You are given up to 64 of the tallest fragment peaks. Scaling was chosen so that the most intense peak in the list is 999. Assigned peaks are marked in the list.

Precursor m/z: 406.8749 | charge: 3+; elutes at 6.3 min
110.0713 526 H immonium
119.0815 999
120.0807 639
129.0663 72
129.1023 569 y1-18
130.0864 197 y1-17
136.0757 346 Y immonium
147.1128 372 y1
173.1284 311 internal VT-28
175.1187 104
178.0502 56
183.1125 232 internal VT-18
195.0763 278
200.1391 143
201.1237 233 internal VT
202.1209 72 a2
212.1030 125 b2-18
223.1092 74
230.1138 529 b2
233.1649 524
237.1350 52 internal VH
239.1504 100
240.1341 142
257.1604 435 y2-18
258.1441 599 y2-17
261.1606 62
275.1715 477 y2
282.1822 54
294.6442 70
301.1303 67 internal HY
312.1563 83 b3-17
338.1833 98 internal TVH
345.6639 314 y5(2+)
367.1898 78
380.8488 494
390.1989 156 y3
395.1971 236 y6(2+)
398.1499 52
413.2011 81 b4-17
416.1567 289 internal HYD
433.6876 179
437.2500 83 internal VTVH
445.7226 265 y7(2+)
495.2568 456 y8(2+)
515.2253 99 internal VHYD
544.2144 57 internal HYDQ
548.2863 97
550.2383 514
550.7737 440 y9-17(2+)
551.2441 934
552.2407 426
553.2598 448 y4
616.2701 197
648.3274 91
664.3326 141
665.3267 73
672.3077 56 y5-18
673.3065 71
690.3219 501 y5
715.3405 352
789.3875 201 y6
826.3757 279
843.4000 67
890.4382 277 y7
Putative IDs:
  TQVTVHYDQK (confidence 99%)
Modified residues: none | Formula: C53H83N15O18 | Precursor error: -1.0 ppm | Explained intensity: 56% | Bond coverage: 8 of 9 | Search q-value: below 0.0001 | Species: Scophthalmus maximus | Order not shown by the fragments: T1-Q2

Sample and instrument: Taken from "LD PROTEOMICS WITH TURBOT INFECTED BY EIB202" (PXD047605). Organism of origin: Scophthalmus maximus. Recorded for this sample: material: liver lipid droplets; time: 48 hours post-injection; treatment: PBS injection (control). The proteins had been digested by trypsin. Run on Q Exactive HF, fragmented with HCD.